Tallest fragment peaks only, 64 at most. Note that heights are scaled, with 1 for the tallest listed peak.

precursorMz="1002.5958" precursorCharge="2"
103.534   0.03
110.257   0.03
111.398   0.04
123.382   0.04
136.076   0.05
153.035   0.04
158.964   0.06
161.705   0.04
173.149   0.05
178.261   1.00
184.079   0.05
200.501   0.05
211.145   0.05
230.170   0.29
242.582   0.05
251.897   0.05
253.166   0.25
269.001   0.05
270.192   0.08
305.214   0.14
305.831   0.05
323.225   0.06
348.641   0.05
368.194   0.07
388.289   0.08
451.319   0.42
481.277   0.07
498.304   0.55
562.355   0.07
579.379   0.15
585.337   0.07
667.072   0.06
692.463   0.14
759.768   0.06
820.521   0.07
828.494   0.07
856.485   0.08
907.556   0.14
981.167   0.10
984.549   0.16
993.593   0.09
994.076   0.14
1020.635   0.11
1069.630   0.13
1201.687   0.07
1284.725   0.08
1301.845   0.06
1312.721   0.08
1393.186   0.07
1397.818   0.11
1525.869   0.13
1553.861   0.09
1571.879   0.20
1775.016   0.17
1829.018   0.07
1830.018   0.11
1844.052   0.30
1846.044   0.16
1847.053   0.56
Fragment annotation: [(451.319, "y1 +K[TMTpro]"), (579.379, "y2 +Q"), (692.463, "y3 +L"), (820.521, "y4 +Q"), (907.556, "y5 +S"), (1020.635, "y6 +L"), (270.192, "b2 +IR"), (498.304, "b4 +ID"), (585.337, "b5 +S"), (856.485, "b8 +LSA"), (984.549, "b9 +Q"), (1312.721, "b12 +LSQ"), (1553.861, "b14 +LQ"), (562.355, "y2-NH3"), (253.166, "b2-NH3"), (481.277, "b4-NH3"), (828.494, "a8"), (1284.725, "a12"), (1525.869, "a14"), (993.593, "parent-H2O^2"), (994.076, "parent-NH3^2"), (305.214, "intact tag")]
Possible peptides: {"IRIDSLSAQLSQLQK[TMTpro]": "99%"}
PTMs: a TMTpro tag on K15
Chemical formula: C81[13C]7H155N23[15N]2O27
Calculated monoisotopic mass: 2003.1700 Da
Mass error: +3.5 ppm
Taxon: Mus musculus
Residues whose order the peaks leave open: I1-R2, I3-D4, L6-A8

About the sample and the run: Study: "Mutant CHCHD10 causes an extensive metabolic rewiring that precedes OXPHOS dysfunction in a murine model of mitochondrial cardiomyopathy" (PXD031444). The biological material was derived from Mus musculus. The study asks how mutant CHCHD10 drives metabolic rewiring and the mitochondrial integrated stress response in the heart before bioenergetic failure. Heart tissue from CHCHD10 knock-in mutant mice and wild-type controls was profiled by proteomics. Sample conditions: material: heart. Digestion: trypsin. Acquisition: HCD on Orbitrap Fusion Lumos.